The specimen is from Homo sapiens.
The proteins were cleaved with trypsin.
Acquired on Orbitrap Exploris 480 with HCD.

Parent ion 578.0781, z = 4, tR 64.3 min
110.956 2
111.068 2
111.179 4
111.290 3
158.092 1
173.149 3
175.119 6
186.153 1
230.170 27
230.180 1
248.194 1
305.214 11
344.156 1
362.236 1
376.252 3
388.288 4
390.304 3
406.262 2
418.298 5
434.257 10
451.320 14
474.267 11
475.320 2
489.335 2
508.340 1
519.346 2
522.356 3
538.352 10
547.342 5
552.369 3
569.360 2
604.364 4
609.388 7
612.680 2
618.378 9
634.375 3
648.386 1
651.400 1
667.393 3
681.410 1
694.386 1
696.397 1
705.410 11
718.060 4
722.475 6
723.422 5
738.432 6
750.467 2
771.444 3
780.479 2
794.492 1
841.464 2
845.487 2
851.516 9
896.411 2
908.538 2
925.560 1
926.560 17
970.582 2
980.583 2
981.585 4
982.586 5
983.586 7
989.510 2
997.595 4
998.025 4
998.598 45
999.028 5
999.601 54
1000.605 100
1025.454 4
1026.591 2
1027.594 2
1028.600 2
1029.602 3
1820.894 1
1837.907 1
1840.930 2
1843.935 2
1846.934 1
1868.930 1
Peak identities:
158.09 → y1-NH3
175.12 → y1
305.21 → cleaved tag
344.16 → y3-NH3
474.27 → y4
612.68 → b8(3+)
896.41 → y8
1025.45 → y9
ID: (tmtpro)-K(tmtpro)K(tmtpro)DEGSYDLGER
Reliability: strong
Other contenders: (tmtpro)-LEQEEQQRLAELSK(tmtpro) - very weak
Molecular formula: C82[13C]21H168N20[15N]6O32
Bond coverage: 4 of 11
Protein: Syndecan-2 (SDC2, P34741)
Protein positions: 173-184
Taxon: Homo sapiens
Neutral mass: 2308.283 Da
Stretches of unproven order: K1-D3, G5-D8, L9-E11